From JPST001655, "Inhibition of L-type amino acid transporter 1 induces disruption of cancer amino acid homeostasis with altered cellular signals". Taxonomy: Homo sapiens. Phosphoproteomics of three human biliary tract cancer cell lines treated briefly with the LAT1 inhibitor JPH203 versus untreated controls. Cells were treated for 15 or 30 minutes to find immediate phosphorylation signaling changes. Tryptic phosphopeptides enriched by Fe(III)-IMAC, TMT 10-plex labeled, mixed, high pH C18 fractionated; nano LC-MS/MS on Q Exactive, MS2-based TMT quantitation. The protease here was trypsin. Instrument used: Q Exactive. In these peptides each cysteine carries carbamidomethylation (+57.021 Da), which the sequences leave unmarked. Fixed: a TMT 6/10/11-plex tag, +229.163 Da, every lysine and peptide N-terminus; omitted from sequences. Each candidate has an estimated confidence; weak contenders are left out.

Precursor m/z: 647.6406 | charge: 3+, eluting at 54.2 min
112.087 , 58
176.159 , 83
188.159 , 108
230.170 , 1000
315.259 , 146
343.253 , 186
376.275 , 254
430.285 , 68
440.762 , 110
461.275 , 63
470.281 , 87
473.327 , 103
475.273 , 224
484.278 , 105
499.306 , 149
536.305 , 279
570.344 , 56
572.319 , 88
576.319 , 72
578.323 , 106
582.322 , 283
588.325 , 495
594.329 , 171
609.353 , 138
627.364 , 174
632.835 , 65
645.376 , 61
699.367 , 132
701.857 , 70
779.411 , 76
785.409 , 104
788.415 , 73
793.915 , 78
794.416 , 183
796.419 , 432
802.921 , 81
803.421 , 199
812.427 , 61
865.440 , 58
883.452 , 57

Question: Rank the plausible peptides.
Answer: LSS[+79.9663]AGPRS[+79.9663]PYCK [almost certain, 98%]

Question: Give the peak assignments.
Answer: 112.09 [Imm-R-NH3], 230.17 [intact tag], 315.26 [a1], 343.25 [b1], 376.28 [y1], 430.29 [b2], 440.76 [b7-H3PO4++], 499.31 [b3-H3PO4], 536.31 [y2], 570.34 [b4-H3PO4], 627.36 [b5-H3PO4], 699.37 [y3], 796.42 [y4], 865.44 [y5-H3PO4]

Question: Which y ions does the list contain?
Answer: y1, y2, y3 and y4.

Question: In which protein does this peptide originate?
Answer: ATPase family AAA domain-containing protein 2 (ATAD2, Q6PL18), residues 335 to 346.

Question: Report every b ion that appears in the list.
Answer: b1 and b2.

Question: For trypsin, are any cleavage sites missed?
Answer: Missed cleavages: 1; C-terminal to R7.